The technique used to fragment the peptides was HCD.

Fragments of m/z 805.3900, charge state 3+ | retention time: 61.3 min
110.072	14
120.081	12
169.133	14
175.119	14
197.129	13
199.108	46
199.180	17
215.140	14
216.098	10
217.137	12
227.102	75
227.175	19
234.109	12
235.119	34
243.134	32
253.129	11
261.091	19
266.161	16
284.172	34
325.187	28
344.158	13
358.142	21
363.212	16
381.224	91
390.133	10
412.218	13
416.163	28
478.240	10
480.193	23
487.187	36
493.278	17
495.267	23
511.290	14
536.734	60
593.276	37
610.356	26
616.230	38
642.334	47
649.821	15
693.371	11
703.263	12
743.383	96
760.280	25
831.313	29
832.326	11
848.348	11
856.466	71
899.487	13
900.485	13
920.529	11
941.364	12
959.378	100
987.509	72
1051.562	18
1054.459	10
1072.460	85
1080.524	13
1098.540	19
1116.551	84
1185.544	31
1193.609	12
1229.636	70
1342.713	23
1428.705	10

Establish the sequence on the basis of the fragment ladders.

Precursor record: m/z 805.3900 | charge 3+ | neutral mass 2413.148 Da.

y ions, from the C-terminus, starting at water plus a proton (19.018):
y2 284.172: +265.154 = a gap that may be H + K (this step gives no order)
y3 381.224: +97.052 = P
y4 495.267: +114.043 = N
y5 642.334: +147.067 = F
y6 743.383: +101.049 = T
y7 856.466: +113.083 = L/I
y8 987.509: +131.043 = M
y9 1116.551: +129.042 = E
y10 1229.636: +113.085 = L/I
y11 1342.713: +113.077 = L/I
What remains between the final y ion and the whole peptide (MH+)? 1071.44 = a stretch of undetermined residues

b ions in order from the N-terminus, measured from a proton (1.007):
b2 227.102: +226.095 = a gap that may be E + P (this step gives no order)
b3 358.142: +131.040 = M
b4 487.187: +129.045 = E
b5 616.230: +129.043 = E
b6 703.263: +87.033 = S
b7 760.280: +57.017 = G
b8 831.313: +71.033 = A
b9 959.378: +128.065 = Q
b10 1072.460: +113.082 = L/I
b11 1185.544: +113.084 = L/I

These singly charged ions give only part of the sequence: [226.095 Da]MEESGAQLLLEMLTFNP[265.154 Da]. L = Leu or Ile.

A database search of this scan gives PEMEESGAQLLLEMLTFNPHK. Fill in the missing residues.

The gap of 226.095 is PE, calculated 226.095.
The gap of 265.154 is HK, calculated 265.154.
Calculated mass 2413.166 Da; observed 2413.148 Da.

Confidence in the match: fairly high, 90%
Fragment assignments: 110.072 (H immonium), 120.081 (F immonium), 197.129 (internal LT-H2O), 199.108 (a(2)), 199.180 (internal LL-CO), 215.140 (internal LT), 216.098 (internal SGA), 227.102 (b(2)), 227.175 (internal LL), 235.119 (internal PH), 243.134 (internal LE), 261.091 (internal EM), 266.161 (y(2)-H2O), 284.172 (y(2)), 344.158 (internal SGAQ), 358.142 (b(3)), 363.212 (y(3)-H2O), 381.224 (y(3)), 390.133 (internal EME), 478.240 (y(4)-NH3), 487.187 (b(4)), 495.267 (y(4)), 616.230 (b(5)), 642.334 (y(5)), 703.263 (b(6)), 743.383 (y(6)), 760.280 (b(7)), 831.313 (b(8)), 856.466 (y(7)), 941.364 (b(9)-H2O), 959.378 (b(9)), 987.509 (y(8)), 1054.459 (b(10)-H2O), 1072.460 (b(10)), 1098.540 (y(9)-H2O), 1116.551 (y(9)), 1185.544 (b(11)), 1229.636 (y(10)), 1342.713 (y(11))